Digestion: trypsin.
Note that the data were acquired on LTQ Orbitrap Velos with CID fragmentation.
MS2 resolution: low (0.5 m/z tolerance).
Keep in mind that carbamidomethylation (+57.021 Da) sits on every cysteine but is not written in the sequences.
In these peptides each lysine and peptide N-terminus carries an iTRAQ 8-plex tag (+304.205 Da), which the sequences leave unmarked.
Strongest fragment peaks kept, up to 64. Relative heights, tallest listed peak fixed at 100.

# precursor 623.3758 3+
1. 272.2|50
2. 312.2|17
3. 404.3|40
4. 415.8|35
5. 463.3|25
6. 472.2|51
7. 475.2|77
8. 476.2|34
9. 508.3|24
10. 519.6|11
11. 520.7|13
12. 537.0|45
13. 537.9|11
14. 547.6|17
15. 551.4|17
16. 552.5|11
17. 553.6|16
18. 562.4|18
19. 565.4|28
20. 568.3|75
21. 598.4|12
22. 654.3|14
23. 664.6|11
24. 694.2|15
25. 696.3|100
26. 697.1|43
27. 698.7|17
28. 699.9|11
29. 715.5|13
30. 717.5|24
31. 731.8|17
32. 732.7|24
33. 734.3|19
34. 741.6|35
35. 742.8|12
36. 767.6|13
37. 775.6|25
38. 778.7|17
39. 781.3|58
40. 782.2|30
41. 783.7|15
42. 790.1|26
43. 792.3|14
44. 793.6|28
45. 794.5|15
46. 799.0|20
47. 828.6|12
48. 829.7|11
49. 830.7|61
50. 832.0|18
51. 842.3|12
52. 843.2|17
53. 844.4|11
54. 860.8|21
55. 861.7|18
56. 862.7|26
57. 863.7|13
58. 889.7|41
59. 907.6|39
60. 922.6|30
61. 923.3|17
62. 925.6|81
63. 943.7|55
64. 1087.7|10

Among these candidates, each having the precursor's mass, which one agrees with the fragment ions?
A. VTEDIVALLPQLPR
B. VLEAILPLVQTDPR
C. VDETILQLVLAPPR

VLEAILPLVQTDPR, option B.

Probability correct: 99%
Peak identities: y2 272.2; b1 404.3; y8²⁺ 463.3; y6 715.5; b4 717.5; b11²⁺ 741.6; b12-H2O²⁺ 790.1; b12²⁺ 799.0; y7 828.6; b5 830.7; y8 925.6; b6 943.7